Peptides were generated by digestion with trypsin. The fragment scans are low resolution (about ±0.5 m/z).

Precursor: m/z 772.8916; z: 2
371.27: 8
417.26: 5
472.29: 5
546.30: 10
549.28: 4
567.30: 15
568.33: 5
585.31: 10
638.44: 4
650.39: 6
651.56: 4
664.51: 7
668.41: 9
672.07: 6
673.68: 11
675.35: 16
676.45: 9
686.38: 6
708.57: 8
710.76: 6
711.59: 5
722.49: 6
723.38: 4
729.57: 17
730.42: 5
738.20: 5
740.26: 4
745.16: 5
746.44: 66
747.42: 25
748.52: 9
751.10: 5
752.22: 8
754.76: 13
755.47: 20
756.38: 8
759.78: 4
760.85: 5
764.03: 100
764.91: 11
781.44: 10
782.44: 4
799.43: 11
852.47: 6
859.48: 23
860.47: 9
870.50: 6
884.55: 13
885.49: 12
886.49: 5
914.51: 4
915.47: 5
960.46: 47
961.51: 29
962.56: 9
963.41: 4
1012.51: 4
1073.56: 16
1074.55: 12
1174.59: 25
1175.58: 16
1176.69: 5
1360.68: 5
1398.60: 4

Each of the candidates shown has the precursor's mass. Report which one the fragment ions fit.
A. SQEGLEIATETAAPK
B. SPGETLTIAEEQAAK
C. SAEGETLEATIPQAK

Which one? B, SPGETLTIAEEQAAK.

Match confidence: 0.99
Identified fragments:
371.27  b4
417.26  y4
472.29  b5
546.30  y5
567.30  b6-H2O
568.33  b6-H2O M+1
585.31  b6
668.41  b7-H2O
675.35  y6
676.45  y6 M+1
686.38  b7
729.57  y14++
746.44  y7
747.42  y7 M+1
764.03  parent-H2O++
781.44  b8-H2O
799.43  b8
852.47  b9-H2O
859.48  y8
860.47  y8 M+1
870.50  b9
960.46  y9
961.51  y9 M+1
1073.56  y10
1074.55  y10 M+1
1174.59  y11
1175.58  y11 M+1
1360.68  y13
1398.60  b14